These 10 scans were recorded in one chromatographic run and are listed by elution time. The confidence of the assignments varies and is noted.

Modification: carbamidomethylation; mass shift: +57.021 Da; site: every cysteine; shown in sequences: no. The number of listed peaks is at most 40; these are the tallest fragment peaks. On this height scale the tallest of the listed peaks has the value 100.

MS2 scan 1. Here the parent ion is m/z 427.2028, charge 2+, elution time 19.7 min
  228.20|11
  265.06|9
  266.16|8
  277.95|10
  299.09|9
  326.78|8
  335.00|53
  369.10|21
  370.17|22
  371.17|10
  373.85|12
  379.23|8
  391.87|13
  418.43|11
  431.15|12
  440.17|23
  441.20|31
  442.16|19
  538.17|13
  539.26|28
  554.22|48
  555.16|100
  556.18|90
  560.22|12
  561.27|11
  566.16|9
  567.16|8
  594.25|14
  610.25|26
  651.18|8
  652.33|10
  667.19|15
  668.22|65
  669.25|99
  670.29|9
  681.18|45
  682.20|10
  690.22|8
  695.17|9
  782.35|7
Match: TAAACGFR
How sure: 85%
Chemical formula: C35H56N12O11S
Precursor neutral mass: 852.391 Da
Peaks accounted for:
  228.20|11 <?>
  265.06|9 <?>
  266.16|8 <?>
  277.95|10 <?>
  299.09|9 <?>
  326.78|8 <?>
  335.00|53 <?>
  369.10|21 <?>
  370.17|22 <?>
  371.17|10 <?>
  373.85|12 <?>
  379.23|8 <y3>
  391.87|13 <?>
  418.43|11 <precursor-H2O++>
  431.15|12 <?>
  440.17|23 <?>
  441.20|31 <?>
  442.16|19 <?>
  538.17|13 <?>
  539.26|28 <y4>
  554.22|48 <?>
  555.16|100 <?>
  556.18|90 <?>
  560.22|12 <?>
  561.27|11 <?>
  566.16|9 <?>
  567.16|8 <?>
  594.25|14 <?>
  610.25|26 <y5>
  651.18|8 <?>
  652.33|10 <?>
  667.19|15 <?>
  668.22|65 <?>
  669.25|99 <?>
  670.29|9 <?>
  681.18|45 <y6>
  682.20|10 <y6 13C>
  690.22|8 <?>
  695.17|9 <?>
  782.35|7 <?>

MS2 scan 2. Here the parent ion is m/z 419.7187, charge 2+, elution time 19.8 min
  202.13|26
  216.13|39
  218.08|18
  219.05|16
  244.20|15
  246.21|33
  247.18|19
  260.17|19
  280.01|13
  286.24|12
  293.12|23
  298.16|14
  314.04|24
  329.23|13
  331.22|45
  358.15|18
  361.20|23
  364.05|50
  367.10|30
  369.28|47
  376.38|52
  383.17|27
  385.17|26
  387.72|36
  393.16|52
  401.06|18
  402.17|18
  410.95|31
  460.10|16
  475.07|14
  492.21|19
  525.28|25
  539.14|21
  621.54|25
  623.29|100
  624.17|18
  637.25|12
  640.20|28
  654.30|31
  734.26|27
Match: SQYEAIK
How sure: 90%
Chemical formula: C37H59N9O13
Precursor neutral mass: 837.423 Da
Peaks accounted for:
  202.13|26 <?>
  216.13|39 <b2>
  218.08|18 <?>
  219.05|16 <?>
  244.20|15 <?>
  246.21|33 <?>
  247.18|19 <?>
  260.17|19 <y2>
  280.01|13 <?>
  286.24|12 <?>
  293.12|23 <?>
  298.16|14 <?>
  314.04|24 <?>
  329.23|13 <?>
  331.22|45 <y3>
  358.15|18 <?>
  361.20|23 <b3-H2O>
  364.05|50 <?>
  367.10|30 <?>
  369.28|47 <?>
  376.38|52 <y6++>
  383.17|27 <?>
  385.17|26 <?>
  387.72|36 <?>
  393.16|52 <?>
  401.06|18 <?>
  402.17|18 <?>
  410.95|31 <precursor-H2O++>
  460.10|16 <y4>
  475.07|14 <?>
  492.21|19 <?>
  525.28|25 <?>
  539.14|21 <?>
  621.54|25 <?>
  623.29|100 <y5>
  624.17|18 <y5 13C>
  637.25|12 <?>
  640.20|28 <?>
  654.30|31 <?>
  734.26|27 <?>

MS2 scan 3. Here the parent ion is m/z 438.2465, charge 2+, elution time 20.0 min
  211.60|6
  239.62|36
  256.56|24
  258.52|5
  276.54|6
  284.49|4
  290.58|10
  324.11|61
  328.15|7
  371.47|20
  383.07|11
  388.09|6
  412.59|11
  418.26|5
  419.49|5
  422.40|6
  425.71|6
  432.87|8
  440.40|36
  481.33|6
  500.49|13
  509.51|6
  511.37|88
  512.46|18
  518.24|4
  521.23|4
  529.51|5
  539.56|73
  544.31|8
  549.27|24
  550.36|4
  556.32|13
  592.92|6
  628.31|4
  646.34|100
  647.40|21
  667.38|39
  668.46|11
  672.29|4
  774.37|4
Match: unassigned
Precursor neutral mass: 874.478 Da

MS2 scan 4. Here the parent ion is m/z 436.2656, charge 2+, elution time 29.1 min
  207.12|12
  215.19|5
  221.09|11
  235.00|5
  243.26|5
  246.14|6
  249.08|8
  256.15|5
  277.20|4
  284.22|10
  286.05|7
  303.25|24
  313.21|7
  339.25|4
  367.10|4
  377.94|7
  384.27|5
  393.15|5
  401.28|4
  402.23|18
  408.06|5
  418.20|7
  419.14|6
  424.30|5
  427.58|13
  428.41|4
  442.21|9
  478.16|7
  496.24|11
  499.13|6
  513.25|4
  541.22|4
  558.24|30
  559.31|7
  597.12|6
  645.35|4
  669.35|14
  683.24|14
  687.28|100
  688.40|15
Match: AIEGVVGVK
How sure: 90%
Chemical formula: C39H70N10O12
Precursor neutral mass: 870.517 Da
Peaks accounted for:
  207.12|12 <?>
  215.19|5 <?>
  221.09|11 <?>
  235.00|5 <?>
  243.26|5 <?>
  246.14|6 <y2>
  249.08|8 <?>
  256.15|5 <?>
  277.20|4 <?>
  284.22|10 <?>
  286.05|7 <?>
  303.25|24 <y3>
  313.21|7 <?>
  339.25|4 <?>
  367.10|4 <?>
  377.94|7 <?>
  384.27|5 <?>
  393.15|5 <?>
  401.28|4 <?>
  402.23|18 <y4>
  408.06|5 <?>
  418.20|7 <?>
  419.14|6 <?>
  424.30|5 <?>
  427.58|13 <?>
  428.41|4 <?>
  442.21|9 <a5>
  478.16|7 <?>
  496.24|11 <?>
  499.13|6 <?>
  513.25|4 <?>
  541.22|4 <?>
  558.24|30 <y6>
  559.31|7 <y6 13C>
  597.12|6 <?>
  645.35|4 <?>
  669.35|14 <y7-H2O>
  683.24|14 <?>
  687.28|100 <y7>
  688.40|15 <y7 13C>

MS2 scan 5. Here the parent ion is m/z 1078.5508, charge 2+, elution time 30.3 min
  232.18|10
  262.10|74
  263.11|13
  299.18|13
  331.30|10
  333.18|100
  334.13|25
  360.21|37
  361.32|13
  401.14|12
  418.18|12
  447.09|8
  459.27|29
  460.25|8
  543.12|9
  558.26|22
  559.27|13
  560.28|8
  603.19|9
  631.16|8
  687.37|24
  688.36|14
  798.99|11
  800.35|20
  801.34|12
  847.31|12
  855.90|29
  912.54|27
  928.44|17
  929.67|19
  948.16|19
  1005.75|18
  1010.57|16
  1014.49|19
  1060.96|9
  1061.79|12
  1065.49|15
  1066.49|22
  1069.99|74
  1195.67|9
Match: GIEISNLLPEQRMQERGW
How sure: 50%
Precursor neutral mass: 2155.087 Da
Peaks accounted for:
  232.18|10 <?>
  262.10|74 <y2>
  263.11|13 <?>
  299.18|13 <?>
  331.30|10 <?>
  333.18|100 <?>
  334.13|25 <?>
  360.21|37 <?>
  361.32|13 <?>
  401.14|12 <y3-NH3>
  418.18|12 <y3>
  447.09|8 <?>
  459.27|29 <?>
  460.25|8 <?>
  543.12|9 <?>
  558.26|22 <?>
  559.27|13 <?>
  560.28|8 <?>
  603.19|9 <?>
  631.16|8 <?>
  687.37|24 <?>
  688.36|14 <?>
  798.99|11 <?>
  800.35|20 <?>
  801.34|12 <?>
  847.31|12 <?>
  855.90|29 <?>
  912.54|27 <?>
  928.44|17 <?>
  929.67|19 <?>
  948.16|19 <b16++>
  1005.75|18 <?>
  1010.57|16 <?>
  1014.49|19 <?>
  1060.96|9 <?>
  1061.79|12 <?>
  1065.49|15 <?>
  1066.49|22 <b10>
  1069.99|74 <precursor-H2O++>
  1195.67|9 <?>

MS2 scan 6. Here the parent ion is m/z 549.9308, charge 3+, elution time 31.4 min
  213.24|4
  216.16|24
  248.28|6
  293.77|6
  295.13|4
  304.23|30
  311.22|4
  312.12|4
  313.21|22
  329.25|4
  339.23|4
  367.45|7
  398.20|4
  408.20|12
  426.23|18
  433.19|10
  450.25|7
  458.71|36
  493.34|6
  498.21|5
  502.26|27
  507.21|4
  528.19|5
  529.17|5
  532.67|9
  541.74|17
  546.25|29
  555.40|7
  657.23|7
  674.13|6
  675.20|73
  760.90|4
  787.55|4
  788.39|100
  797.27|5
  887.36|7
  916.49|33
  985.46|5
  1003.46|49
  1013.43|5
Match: unassigned
Precursor neutral mass: 1646.771 Da

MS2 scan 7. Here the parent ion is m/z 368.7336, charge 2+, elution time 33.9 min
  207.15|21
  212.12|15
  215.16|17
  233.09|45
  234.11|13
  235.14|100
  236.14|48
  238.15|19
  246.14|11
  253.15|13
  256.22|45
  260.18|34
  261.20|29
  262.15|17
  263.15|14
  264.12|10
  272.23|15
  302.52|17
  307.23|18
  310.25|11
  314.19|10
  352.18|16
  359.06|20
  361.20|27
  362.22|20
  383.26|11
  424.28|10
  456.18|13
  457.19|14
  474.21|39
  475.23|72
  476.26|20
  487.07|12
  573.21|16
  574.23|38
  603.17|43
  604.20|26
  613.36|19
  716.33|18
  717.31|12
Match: unknown
Precursor neutral mass: 735.453 Da

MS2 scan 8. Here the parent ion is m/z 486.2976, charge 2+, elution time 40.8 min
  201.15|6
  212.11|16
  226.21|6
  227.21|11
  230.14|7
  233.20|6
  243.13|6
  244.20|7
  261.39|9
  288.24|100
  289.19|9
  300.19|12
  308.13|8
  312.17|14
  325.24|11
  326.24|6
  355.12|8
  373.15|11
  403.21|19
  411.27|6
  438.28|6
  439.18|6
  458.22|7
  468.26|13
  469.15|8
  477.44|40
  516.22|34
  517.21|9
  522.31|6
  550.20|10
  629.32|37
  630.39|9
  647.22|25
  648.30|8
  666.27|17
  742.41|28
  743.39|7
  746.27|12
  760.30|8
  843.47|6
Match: QTIIIDIR
How sure: 98%
Chemical formula: C43H78N12O13
Precursor neutral mass: 970.581 Da
Peaks accounted for:
  201.15|6 <?>
  212.11|16 <b2-H2O>
  226.21|6 <?>
  227.21|11 <?>
  230.14|7 <b2>
  233.20|6 <?>
  243.13|6 <?>
  244.20|7 <?>
  261.39|9 <?>
  288.24|100 <y2>
  289.19|9 <?>
  300.19|12 <?>
  308.13|8 <?>
  312.17|14 <?>
  325.24|11 <b3-H2O>
  326.24|6 <?>
  355.12|8 <?>
  373.15|11 <?>
  403.21|19 <y3>
  411.27|6 <?>
  438.28|6 <b4-H2O>
  439.18|6 <?>
  458.22|7 <?>
  468.26|13 <?>
  469.15|8 <?>
  477.44|40 <precursor-H2O++>
  516.22|34 <y4>
  517.21|9 <y4 13C>
  522.31|6 <?>
  550.20|10 <?>
  629.32|37 <y5>
  630.39|9 <y5 13C>
  647.22|25 <?>
  648.30|8 <?>
  666.27|17 <b6-H2O>
  742.41|28 <y6>
  743.39|7 <y6 13C>
  746.27|12 <?>
  760.30|8 <?>
  843.47|6 <y7>

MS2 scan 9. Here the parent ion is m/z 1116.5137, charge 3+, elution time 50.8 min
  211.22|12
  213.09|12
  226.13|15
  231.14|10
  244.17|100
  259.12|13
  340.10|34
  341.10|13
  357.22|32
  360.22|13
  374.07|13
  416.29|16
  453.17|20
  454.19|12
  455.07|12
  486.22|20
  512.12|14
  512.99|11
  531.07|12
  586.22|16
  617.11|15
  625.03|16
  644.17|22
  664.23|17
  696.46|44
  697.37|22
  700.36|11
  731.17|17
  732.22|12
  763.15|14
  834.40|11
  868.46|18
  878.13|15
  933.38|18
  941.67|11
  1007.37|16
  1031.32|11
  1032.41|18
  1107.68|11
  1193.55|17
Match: unassigned
Precursor neutral mass: 3346.519 Da

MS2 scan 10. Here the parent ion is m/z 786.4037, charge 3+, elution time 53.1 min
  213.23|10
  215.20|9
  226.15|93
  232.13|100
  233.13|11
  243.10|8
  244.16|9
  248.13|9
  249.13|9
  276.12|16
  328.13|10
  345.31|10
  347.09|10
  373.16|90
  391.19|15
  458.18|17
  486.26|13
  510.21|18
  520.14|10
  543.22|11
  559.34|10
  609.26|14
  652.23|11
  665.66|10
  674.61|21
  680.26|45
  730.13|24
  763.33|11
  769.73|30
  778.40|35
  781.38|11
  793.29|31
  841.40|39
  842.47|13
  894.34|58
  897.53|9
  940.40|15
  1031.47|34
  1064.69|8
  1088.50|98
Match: unknown
Precursor neutral mass: 2356.189 Da

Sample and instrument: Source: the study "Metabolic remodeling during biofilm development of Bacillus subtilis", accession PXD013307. Source organism: Bacillus subtilis subsp. subtilis NCIB 3610 = ATCC 6051 = DSM 10. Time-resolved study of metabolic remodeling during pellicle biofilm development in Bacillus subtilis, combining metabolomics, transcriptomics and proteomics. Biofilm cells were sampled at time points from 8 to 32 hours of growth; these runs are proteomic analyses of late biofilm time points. Sample details: strain: NCIB 3610; material: pellicle biofilm cells; time: 28 h. Protease: trypsin. MS2 fragmentation method: HCD. Fragment masses are of low resolution, good to about 0.5 m/z.